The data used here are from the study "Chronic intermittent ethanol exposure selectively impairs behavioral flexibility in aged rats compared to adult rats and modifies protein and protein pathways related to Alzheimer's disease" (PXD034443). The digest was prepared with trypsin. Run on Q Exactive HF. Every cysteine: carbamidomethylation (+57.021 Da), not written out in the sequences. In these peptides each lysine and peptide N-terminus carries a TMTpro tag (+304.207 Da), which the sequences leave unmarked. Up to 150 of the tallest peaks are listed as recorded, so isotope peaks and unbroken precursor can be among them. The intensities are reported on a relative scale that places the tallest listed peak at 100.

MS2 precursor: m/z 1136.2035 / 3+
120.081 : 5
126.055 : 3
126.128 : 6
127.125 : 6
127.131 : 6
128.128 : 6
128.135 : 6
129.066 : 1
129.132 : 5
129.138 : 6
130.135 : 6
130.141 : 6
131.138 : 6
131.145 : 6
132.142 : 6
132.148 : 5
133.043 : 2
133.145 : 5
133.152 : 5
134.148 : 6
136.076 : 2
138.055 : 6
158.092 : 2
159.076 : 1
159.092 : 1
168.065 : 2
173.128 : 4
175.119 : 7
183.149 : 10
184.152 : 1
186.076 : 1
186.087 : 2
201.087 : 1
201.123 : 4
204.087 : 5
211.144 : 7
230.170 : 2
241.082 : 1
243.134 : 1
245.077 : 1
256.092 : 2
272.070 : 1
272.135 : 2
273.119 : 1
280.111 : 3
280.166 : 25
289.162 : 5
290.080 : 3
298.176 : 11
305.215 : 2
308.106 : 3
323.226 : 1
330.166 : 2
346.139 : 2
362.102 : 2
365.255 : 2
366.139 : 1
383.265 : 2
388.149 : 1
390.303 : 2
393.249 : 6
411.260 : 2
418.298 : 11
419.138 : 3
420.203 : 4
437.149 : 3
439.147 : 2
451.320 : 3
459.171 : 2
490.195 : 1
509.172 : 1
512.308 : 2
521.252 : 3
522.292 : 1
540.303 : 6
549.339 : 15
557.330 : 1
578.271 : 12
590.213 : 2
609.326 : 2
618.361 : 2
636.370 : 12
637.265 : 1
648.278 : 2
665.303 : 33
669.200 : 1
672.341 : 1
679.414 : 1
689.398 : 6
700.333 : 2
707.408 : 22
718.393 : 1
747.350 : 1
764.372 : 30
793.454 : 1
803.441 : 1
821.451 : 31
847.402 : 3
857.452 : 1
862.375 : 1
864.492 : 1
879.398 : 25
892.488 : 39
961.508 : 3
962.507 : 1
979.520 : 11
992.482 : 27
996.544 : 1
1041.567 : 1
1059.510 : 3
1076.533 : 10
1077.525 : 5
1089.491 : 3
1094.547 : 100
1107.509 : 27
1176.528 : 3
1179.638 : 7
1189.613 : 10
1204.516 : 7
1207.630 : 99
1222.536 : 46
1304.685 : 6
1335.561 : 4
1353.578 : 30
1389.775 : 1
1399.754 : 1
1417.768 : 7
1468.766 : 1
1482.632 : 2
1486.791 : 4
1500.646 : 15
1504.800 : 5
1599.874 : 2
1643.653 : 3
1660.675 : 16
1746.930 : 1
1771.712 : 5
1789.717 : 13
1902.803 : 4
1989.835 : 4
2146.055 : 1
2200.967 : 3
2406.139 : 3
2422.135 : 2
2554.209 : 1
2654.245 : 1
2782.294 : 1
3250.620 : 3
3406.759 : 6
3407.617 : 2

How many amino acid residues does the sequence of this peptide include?
28 residues in total.

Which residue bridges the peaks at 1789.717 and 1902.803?
Taking the difference yields 113.086, in agreement with leucine or isoleucine (L/I), residue mass 113.084.

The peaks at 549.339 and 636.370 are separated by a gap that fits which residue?
Observed difference: 87.031. Matching residue: serine (S). Residue mass: 87.032.

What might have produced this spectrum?
1. LMSANASDLPLSIECFMN(+0.98)DIDVSGTMNR, 99%

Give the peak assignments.
immonium F: 120.081
tag reporter: 126.128
tag reporter: 127.125
tag reporter: 127.131
tag reporter: 128.128
tag reporter: 128.135
tag reporter: 129.132
tag reporter: 129.138
tag reporter: 130.135
tag reporter: 130.141
tag reporter: 131.138
tag reporter: 131.145
tag reporter: 132.142
tag reporter: 132.148
immonium C(cam): 133.043
tag reporter: 133.145
tag reporter: 133.152
tag reporter: 134.148
y1-NH3: 158.092
int SA: 159.076
int LS-CO: 173.128
y1: 175.119
int LP-CO: 183.149
int LP-CO isotope: 184.152
int AN: 186.087
int LS: 201.123
int LP: 211.144
int IE: 243.134
int EC-H2O: 272.070
y2-NH3: 272.135
int SAN: 273.119
int CF-CO: 280.111
int PLS-H2O: 280.166
y2: 289.162
int EC: 290.080
int PLS: 298.176
whole tag: 305.215
int CF: 308.106
int SIE: 330.166
int MN(+0.98)D: 362.102
int NASD: 388.149
a1: 390.303
int LPLS: 411.260
b1: 418.298
int ECF-H2O: 419.138
y3: 420.203
int ECF: 437.149
int CFM: 439.147
int N(+0.98)DID: 459.171
int SIEC: 490.195
int FMN(+0.98)D: 509.172
y4: 521.252
int PLSIE: 540.303
b2: 549.339
y5: 578.271
b3-H2O: 618.361
b3: 636.370
y6-NH3: 648.278
y6: 665.303
a4: 679.414
b4-H2O: 689.398
int PLSIEC: 700.333
b4: 707.408
y7-NH3: 747.350
y7: 764.372
a5: 793.454
b5-H2O: 803.441
b5: 821.451
y8-NH3: 862.375
a6: 864.492
y8: 879.398
b6: 892.488
b7-H2O: 961.508
b7-H2O isotope: 962.507
b7: 979.520
y9: 992.482
b8-H2O: 1076.533
y10-H2O: 1089.491
b8: 1094.547
y10: 1107.509
a9: 1179.638
b9-H2O: 1189.613
y11-H2O: 1204.516
b9: 1207.630
y11: 1222.536
b10: 1304.685
y12-H2O: 1335.561
y12: 1353.578
a11: 1389.775
b11-H2O: 1399.754
b11: 1417.768
y13-H2O: 1482.632
b12-H2O: 1486.791
y13: 1500.646
b12: 1504.800
b13-H2O: 1599.874
y14-NH3: 1643.653
y14: 1660.675
b14: 1746.930
y15-H2O: 1771.712
y15: 1789.717
y16: 1902.803
y17: 1989.835

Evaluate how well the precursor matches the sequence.
Calculated m/z: 1136.2035; error: 0.0 ppm.

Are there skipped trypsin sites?
There are none.

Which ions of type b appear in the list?
b1, b2, b3, b4, b5, b6, b7, b8, b9, b10, b11, b12 and b14.